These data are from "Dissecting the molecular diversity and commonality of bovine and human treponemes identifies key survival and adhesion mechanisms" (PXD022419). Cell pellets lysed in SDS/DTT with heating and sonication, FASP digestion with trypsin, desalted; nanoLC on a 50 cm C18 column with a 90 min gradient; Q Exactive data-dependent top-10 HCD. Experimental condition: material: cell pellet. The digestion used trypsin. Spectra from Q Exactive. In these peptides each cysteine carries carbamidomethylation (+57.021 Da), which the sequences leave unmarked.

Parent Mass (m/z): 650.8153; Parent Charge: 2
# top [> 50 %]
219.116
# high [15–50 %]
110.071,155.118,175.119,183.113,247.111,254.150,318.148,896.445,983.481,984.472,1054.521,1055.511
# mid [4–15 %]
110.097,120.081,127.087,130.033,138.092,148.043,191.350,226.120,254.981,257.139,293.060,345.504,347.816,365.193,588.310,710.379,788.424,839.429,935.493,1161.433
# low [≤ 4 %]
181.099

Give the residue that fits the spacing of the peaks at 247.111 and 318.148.
The residue mass of alanine (A) is 71.037, which matches the gap of 71.037.

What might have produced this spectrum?
1. M(ox)VASGEFSTISR - 99%

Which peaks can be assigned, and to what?
120.081,F immonium
175.119,y1
183.113,b2-64
219.116,a2
247.111,b2
254.150,b3-64
318.148,b3
710.379,y6
839.429,y7
896.445,y8
983.481,y9
1054.521,y10
Apparently also in the isolation window: NIHFTVPASGTR (2+), giving b3 365.193, y6 588.310, y8 788.424, y9 935.493